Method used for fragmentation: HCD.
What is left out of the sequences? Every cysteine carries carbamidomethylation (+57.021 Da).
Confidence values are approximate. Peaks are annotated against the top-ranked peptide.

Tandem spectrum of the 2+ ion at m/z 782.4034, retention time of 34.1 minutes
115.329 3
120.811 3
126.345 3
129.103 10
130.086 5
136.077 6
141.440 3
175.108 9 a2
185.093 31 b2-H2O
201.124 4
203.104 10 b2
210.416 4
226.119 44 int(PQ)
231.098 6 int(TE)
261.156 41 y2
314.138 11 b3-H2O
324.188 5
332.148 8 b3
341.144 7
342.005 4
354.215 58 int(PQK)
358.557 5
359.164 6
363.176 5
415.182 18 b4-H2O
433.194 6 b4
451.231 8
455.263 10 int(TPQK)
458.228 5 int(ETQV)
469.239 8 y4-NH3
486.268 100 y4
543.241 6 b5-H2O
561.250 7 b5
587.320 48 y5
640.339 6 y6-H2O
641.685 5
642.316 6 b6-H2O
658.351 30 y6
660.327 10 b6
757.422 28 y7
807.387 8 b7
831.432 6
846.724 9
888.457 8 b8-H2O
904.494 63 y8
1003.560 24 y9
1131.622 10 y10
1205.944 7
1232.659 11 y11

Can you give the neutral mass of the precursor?
M = (m/z − 1.00728) × 2 = 1562.792 Da.

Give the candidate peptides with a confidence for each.
* TTETQVFVATPQKN (near certain)

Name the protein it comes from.
Histidine--tRNA ligase, mitochondrial (HARS2, P49590), residues 407 to 420.

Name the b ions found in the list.
b2, b3, b4, b5, b6 and b7.